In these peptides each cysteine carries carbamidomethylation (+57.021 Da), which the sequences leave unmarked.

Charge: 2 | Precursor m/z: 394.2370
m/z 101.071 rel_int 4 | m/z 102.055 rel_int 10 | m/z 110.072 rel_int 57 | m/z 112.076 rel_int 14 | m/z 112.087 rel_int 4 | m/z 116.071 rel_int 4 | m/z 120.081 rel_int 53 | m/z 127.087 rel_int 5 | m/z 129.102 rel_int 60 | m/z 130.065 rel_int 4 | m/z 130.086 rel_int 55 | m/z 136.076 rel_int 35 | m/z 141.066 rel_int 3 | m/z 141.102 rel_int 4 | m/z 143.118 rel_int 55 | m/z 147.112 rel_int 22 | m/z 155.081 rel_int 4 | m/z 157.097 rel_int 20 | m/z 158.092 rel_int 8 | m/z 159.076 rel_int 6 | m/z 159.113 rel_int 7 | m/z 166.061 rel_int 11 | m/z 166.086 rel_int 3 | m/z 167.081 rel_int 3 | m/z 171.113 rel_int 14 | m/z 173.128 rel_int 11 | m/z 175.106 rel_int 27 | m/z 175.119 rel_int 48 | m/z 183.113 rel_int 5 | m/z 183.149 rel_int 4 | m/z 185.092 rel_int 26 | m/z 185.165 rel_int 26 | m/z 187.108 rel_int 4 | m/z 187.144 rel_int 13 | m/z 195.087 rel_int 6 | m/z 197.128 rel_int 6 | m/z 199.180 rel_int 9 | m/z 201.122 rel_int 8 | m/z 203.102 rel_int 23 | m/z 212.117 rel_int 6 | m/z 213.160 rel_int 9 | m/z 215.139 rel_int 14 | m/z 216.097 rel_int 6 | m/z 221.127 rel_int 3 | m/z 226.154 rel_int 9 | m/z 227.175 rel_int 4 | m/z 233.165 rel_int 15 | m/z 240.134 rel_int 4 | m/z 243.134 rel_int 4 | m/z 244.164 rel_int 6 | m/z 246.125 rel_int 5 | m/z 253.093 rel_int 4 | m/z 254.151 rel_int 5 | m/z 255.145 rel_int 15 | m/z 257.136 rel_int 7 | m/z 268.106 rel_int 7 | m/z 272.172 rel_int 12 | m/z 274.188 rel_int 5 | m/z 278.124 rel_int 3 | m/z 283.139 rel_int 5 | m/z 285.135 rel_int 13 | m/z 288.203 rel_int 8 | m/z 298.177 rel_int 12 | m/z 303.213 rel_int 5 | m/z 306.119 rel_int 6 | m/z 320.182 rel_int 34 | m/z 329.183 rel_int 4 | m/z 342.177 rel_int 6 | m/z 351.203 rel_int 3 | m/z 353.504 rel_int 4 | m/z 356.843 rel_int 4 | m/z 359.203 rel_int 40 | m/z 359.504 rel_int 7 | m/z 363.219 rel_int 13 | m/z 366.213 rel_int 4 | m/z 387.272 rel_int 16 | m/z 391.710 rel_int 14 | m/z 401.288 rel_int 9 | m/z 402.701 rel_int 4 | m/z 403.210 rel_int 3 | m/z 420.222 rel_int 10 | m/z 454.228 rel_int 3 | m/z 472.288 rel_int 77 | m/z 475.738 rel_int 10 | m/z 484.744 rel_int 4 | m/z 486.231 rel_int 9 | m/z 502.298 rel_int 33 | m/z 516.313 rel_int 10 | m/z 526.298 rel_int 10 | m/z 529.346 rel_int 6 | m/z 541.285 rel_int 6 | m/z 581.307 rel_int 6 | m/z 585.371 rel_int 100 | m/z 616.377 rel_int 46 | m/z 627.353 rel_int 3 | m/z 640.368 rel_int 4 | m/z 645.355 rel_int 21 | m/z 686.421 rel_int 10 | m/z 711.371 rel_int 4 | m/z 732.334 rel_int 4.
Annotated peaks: {"175.119": "y1 +R", "272.172": "y2 +P", "359.203": "y3 +S", "472.288": "y4 +L", "585.371": "y5 +L", "686.421": "y6 +T", "203.102": "b2 +TT", "158.092": "y1-17", "255.145": "y2-17", "342.177": "y3-17", "185.092": "b2-18", "298.177": "b3-18", "175.106": "a2", "112.087": "imm(R-17)"}
Top candidate: TTLLSPR (0.99)
PTMs: none | Matched intensity: 29% | Bond coverage: 6 of 6 | Measured neutral mass: 786.459 Da | Stretches of unproven order: none

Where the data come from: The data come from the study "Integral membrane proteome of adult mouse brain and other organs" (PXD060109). The sample comes from Mus musculus. Digestion enzyme: trypsin.